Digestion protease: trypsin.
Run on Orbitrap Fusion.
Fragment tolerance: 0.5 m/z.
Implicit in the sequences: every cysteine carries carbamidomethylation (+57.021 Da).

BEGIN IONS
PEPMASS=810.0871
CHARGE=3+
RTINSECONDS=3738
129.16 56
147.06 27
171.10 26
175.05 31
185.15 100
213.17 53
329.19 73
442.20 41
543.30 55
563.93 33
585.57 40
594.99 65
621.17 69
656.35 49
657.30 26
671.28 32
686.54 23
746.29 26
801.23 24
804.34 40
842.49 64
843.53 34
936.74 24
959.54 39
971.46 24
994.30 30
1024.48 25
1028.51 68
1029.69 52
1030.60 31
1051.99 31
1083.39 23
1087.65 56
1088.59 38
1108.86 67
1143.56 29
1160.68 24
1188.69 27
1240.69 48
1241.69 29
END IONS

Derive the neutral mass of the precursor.
Take the m/z, subtract 1.00728, multiply what remains by 3, and you get 2427.239 Da.

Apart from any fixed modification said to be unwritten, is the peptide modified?
No, nothing to report.

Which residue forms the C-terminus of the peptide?
R, arginine.

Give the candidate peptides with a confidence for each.
VLNDDRVFKTPDGEGELTLPGR
Conf.: 0.99

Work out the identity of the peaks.
185.15 is a2 | 329.19 is y3 | 621.17 is y12 2+ | 1028.51 is y10 | 1108.86 is y20 2+ | 594.99 is b10 2+ | 842.49 is y8 | 1087.65 is b9 | 543.30 is y5 | 213.17 is b2 | 1029.69 is y10 isotope | 656.35 is y6 | 1240.69 is y12 | 442.20 is b4 or y4 | 804.34 is parent-H2O 3+ | 959.54 is b8 | 1088.59 is b9 isotope | 843.53 is y8 isotope | 671.28 is y13 2+ | 175.05 is y1 | 1051.99 is y19 2+ | 994.30 is y18 2+ or b18 2+ | 1241.69 is y12 isotope | 1143.56 is y11 | 1188.69 is b10 | 657.30 is y6 isotope | 971.46 is y9 | 1160.68 is a10 | 936.74 is y17 2+